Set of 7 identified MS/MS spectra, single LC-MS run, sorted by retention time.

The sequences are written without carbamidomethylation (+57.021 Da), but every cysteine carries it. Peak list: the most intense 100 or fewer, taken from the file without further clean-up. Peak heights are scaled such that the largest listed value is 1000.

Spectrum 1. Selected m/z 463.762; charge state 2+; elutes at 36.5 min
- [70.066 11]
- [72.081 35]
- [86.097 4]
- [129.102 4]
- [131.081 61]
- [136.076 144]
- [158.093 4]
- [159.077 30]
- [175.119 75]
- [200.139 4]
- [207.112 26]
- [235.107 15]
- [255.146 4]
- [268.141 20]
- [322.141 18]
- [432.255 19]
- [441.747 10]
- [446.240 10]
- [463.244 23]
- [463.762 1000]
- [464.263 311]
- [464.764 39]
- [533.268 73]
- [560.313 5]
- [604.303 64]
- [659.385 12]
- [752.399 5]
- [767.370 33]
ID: (-17.03)-QRVQGTVR
Conf.: 99%
Calculated monoisotopic mass: 925.5094 Da; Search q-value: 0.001; From protein: Arginine biosynthesis bifunctional protein ArgJ (argJ, P59612); Location: 64-71; Order taken from the database: Q1-R2, G5-V7
Fragment assignments:
- imm(V), 72.081
- y1-NH3, 158.093
- y1, 175.119
- b2, 268.141
- y4, 432.255
- prec²⁺, 463.762
- prec²⁺ 13C, 464.263
- prec²⁺ 13C2, 464.764
- y5, 560.313
- y6, 659.385
- b7, 752.399
Looks chimeric with: SAYASAAER (2+), giving b2 159.077, b3 322.141, y5 533.268, y6 604.303, y7 767.370

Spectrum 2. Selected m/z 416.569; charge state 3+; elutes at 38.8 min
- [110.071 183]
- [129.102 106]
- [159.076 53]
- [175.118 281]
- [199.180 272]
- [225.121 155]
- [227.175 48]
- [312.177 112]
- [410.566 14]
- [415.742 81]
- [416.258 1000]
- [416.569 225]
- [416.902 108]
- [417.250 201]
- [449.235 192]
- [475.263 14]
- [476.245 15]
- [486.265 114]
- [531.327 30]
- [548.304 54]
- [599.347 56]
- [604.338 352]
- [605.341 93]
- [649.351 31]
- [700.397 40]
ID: RLSELTVHHR
Conf.: 99%
Calculated monoisotopic mass: 1246.6895 Da; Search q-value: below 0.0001; From protein: Putative HNH nuclease YajD (yajD, Q88E82); Location: 51-60; Order taken from the database: R1-E4
Fragment assignments:
- imm(H), 110.071
- y1, 175.118
- y3²⁺, 225.121
- y2, 312.177
- prec-H2O³⁺, 410.566
- prec³⁺, 416.569
- prec³⁺ 13C, 416.902
- y3, 449.235
- b4, 486.265
- y4, 548.304
- b5, 599.347
- y5, 649.351
- b6, 700.397

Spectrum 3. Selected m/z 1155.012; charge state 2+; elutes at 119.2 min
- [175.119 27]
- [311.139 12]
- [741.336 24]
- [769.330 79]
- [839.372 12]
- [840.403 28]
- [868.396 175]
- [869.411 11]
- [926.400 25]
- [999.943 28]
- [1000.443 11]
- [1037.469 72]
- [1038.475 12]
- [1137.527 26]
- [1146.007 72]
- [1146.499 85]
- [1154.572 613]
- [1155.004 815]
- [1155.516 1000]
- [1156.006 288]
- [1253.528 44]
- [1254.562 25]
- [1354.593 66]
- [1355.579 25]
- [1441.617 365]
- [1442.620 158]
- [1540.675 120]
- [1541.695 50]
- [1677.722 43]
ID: YFFSSHVSTSEGGECSSTAIR
Conf.: 90%
Calculated monoisotopic mass: 2308.0066 Da; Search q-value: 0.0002; From protein: RNA polymerase sigma-54 factor (rpoN, P0A171); Location: 421-441; Order taken from the database: Y1-F2, S10-E11, G12-I20
Fragment assignments:
- y1, 175.119
- b2, 311.139
- a6, 741.336
- b6, 769.330
- y16²⁺, 839.372
- a7, 840.403
- b7, 868.396
- y18²⁺, 926.400
- y19²⁺, 999.943
- y19²⁺ 13C, 1000.443
- y10, 1037.469
- y10 13C, 1038.475
- prec-H2O²⁺, 1146.007
- prec-H2O²⁺ 13C, 1146.499
- prec²⁺, 1155.004
- y12, 1253.528
- b11-H2O, 1254.562
- y13, 1354.593
- y14, 1441.617
- y14 13C, 1442.620
- y15, 1540.675
- y16, 1677.722

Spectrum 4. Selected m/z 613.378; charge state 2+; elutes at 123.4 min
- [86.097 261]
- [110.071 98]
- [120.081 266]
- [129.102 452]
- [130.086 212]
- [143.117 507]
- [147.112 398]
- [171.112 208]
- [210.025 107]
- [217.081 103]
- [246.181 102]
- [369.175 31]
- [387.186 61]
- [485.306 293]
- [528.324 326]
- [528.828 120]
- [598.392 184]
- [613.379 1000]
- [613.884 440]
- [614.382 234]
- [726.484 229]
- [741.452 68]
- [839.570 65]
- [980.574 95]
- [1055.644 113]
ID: GISELKLPAAVK
Conf.: 99%
Calculated monoisotopic mass: 1224.7442 Da; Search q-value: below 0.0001; From protein: 6-phosphogluconolactonase (pgl, Q9EV79); Location: 7-18; Order taken from the database: G1-I2, S3-E4, P8-A10
Fragment assignments:
- imm(L/I), 86.097
- y1-H2O, 129.102
- y1-NH3, 130.086
- a2, 143.117
- y1, 147.112
- b2, 171.112
- SE internal, 217.081
- y2, 246.181
- b4-H2O, 369.175
- b4, 387.186
- y5, 485.306
- y10²⁺, 528.324
- y10²⁺ 13C, 528.828
- y6, 598.392
- prec²⁺, 613.379
- prec²⁺ 13C, 613.884
- prec²⁺ 13C2, 614.382
- y7, 726.484
- b7, 741.452
- y8, 839.570
- b10, 980.574
- y10, 1055.644

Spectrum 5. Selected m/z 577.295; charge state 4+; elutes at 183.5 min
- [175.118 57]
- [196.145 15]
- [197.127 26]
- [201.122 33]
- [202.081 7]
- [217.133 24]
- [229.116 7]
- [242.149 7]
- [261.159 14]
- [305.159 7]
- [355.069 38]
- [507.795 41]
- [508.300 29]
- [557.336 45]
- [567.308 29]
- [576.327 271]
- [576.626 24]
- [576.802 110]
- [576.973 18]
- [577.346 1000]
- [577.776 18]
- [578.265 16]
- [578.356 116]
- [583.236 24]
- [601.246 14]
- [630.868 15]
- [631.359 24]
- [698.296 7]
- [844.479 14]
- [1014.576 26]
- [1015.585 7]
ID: QLEDDPFSNFVAVNDKGAIVK
Conf.: 90%
Calculated monoisotopic mass: 2305.1590 Da; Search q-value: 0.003; From protein: 30S ribosomal protein S1 (rpsA, Q88M03); Location: 453-473; Order taken from the database: Q1-L2, E3-D5, F7-N9, A12-V13, N14-K21
Fragment assignments:
- SN internal, 202.081
- b2, 242.149
- y10²⁺, 507.795
- y10²⁺ 13C, 508.300
- y11²⁺, 557.336
- b5-H2O, 583.236
- b5, 601.246
- y12²⁺, 630.868
- b6, 698.296
- y8, 844.479
- y10, 1014.576
- y10 13C, 1015.585

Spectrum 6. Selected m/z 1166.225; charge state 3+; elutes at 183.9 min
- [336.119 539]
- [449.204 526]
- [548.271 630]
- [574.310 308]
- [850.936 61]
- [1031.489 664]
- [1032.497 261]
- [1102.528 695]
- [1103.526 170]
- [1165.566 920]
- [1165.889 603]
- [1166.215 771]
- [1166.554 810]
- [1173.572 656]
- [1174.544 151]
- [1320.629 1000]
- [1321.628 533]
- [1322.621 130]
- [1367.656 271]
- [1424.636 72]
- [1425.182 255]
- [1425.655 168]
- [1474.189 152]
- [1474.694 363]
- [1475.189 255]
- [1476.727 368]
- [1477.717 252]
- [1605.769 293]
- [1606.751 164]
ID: DGYLVVSGSREGNATATNVEGVFAAGDVADHVYR
Conf.: 90%
Calculated monoisotopic mass: 3495.6655 Da; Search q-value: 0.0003; From protein: Thioredoxin reductase (BGP80_07235, A0A2S3W9Z6); Location: 259-292; Order taken from the database: D1-Y3, V6-V19, G21-V22, G26-D30, H31-R34
Fragment assignments:
- b3, 336.119
- b4, 449.204
- b5, 548.271
- y4, 574.310
- y9, 1031.489
- y9 13C, 1032.497
- y10, 1102.528
- y10 13C, 1103.526
- y11, 1173.572
- y12, 1320.629
- y12 13C, 1321.628
- y12 13C2, 1322.621
- y14, 1476.727
- y15, 1605.769

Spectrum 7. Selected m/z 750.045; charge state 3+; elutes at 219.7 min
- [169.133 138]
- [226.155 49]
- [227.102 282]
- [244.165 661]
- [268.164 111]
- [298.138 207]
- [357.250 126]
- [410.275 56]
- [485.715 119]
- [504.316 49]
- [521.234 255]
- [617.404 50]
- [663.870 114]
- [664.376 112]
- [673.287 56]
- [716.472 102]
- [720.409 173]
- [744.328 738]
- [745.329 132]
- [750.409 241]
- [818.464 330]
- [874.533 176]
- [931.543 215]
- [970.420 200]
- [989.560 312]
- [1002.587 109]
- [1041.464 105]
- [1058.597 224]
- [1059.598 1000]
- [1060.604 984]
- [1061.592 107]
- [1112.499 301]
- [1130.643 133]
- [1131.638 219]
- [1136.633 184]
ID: SHYGVEAPEAAFDSAVLFLPK
Conf.: 99%
Calculated monoisotopic mass: 2247.1212 Da; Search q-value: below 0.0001; From protein: Ribosomal RNA small subunit methyltransferase C (rsmC, Q88PT7); Location: 57-77; Order taken from the database: S1-E6, P8-E9, S14-A15, P20-K21
Fragment assignments:
- y2-H2O, 226.155
- PE internal, 227.102
- y2, 244.165
- EAP internal, 298.138
- y3, 357.250
- b9²⁺, 485.715
- y4, 504.316
- b10²⁺, 521.234
- y5, 617.404
- b6, 673.287
- y6, 716.472
- b7, 744.328
- b7 13C, 745.329
- y8, 874.533
- b9, 970.420
- y9, 989.560
- b10, 1041.464
- b11, 1112.499
- y10, 1136.633

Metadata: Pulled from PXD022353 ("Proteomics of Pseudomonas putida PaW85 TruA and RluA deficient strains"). Organism of origin: Pseudomonas putida KT2440. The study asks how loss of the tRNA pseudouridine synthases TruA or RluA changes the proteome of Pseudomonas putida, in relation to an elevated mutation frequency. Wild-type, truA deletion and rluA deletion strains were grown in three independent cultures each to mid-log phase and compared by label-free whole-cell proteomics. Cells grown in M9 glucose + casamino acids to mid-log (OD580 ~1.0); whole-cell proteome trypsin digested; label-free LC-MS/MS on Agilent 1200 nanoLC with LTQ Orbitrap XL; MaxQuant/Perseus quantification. Peptides were generated by digestion with trypsin. Instrument: LTQ Orbitrap XL.